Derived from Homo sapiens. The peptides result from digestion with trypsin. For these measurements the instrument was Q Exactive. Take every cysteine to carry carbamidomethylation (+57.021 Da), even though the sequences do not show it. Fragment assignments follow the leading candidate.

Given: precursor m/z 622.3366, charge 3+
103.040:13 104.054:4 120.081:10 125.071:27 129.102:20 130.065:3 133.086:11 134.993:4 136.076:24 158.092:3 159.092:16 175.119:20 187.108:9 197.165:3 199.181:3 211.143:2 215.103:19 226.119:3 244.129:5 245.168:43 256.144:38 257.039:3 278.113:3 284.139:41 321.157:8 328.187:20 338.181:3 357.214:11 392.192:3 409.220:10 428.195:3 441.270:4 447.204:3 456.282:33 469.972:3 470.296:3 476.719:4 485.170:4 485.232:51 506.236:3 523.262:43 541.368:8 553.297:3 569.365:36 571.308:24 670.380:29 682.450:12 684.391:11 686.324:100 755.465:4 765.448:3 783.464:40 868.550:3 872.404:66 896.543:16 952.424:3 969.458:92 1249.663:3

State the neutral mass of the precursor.
It is 1863.988 Da, since (m/z − 1.00728) × 3 gives that value.

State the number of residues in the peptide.
15 residues long.

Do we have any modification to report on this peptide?
The answer is no.

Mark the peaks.
imm(Y) 136.08, y1-NH3 158.09, imm(W) 159.09, y1 175.12, a2 187.11, internal LP 211.14, b2 215.10, internal KD 244.13, internal PW-CO 256.14, internal YN 278.11, internal PW 284.14, y2-NH3 321.16, b3 328.19, y2 338.18, internal LKD 357.21, y3-NH3 392.19, y3 409.22, y6-NH3++ 428.20, internal DVLL 441.27, internal PWY 447.20, b4 456.28, y7-NH3++ 476.72, y7++ 485.23, y4-NH3 506.24, y4 523.26, b5-H2O 553.30, b5 571.31, b6 670.38, y5 686.32, a7 755.47, b7-H2O 765.45, b7 783.46, a8 868.55, y6 872.40, b8 896.54, y7-NH3 952.42, y7 969.46

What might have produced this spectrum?
DVLKDVLLPWYNAYR (secure)

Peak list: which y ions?
y1, y2, y3, y4, y5, y6 and y7.

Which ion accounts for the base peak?
Ion: y5. m/z: 686.324. Corresponds to the last 5 residues (YNAYR), charge 1+.